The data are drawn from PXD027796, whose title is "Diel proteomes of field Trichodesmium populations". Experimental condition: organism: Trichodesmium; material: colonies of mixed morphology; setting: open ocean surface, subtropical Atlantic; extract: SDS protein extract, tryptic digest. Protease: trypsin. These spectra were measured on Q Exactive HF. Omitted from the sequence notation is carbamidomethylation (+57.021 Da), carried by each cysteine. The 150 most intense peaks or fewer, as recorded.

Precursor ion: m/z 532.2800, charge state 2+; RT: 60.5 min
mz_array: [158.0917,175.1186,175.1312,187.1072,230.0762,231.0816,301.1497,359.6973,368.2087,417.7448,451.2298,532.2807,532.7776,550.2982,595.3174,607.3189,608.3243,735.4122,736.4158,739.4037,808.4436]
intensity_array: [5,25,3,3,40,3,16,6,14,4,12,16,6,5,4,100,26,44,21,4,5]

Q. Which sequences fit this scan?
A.
#1 GGDVKGVFER - 0.99

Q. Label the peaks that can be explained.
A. 175.1186 [y1], 451.2298 [y3], 550.2982 [y4], 607.3189 [y5], 735.4122 [y6], 368.2087 [y6^2], 417.7448 [y7^2], 230.0762 [b3], 158.0917 [y1-NH3], 359.6973 [y6-NH3^2], 595.3174 [b7-H2O], 532.2807 [precursor^2], 231.0816 [b3+i], 532.7776 [precursor^2+i], 608.3243 [y5+i], 736.4158 [y6+i]

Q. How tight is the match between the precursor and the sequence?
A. Theoretical m/z = 532.2802, thus error = -0.3 ppm.

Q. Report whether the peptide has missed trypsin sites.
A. 1 found, after K5.

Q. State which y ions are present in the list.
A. y1, y3, y4, y5, y6 and y7.

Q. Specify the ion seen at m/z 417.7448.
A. Peak at m/z 417.7448, assigned y7^2: the last 7 residues (VKGVFER), charge 2+.